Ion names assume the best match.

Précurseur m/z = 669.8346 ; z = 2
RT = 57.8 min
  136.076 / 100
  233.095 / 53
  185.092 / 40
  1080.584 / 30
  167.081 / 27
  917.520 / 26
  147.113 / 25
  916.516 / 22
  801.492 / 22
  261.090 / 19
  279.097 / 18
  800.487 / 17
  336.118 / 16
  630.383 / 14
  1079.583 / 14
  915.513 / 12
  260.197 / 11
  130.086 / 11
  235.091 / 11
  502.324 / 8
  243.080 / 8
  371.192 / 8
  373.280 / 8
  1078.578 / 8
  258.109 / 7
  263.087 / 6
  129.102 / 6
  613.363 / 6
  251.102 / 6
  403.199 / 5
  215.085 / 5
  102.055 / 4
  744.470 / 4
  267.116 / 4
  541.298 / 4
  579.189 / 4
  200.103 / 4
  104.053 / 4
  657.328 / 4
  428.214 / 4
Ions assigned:
y1 +K: 147.113
y2 +I: 260.197
y3 +L: 373.280
y4 +E: 502.324
y5 +Q: 630.383
y7 +GI: 800.487
y8 +D: 915.513
y9 +Y: 1078.578
b2 +EM: 261.090
y1-H2O: 129.102
y1-NH3: 130.086
b2-H2O: 243.080
a1: 102.055
a2: 233.095
int YD-CO: 251.102
int QE: 258.109
int YD: 279.097
int YDG: 336.118
int IQE: 371.192
int GIQE: 428.214
immonium M: 104.053
immonium Y: 136.076
Candidate: EMYDGIQELIK (very high, 99%)
Elemental formula: C59H95N13O20S | Monoisotopic mass: 1337.6537 Da | Mass error: +0.7 ppm | Species: Psylliodes chrysocephalus

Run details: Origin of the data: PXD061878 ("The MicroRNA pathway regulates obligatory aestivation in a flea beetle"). In terms of species, the sample is from Psylliodes chrysocephalus. Sample details: material: whole body, adult females (pool of 4). The digesting enzyme was trypsin. Instrument: Q Exactive, HCD.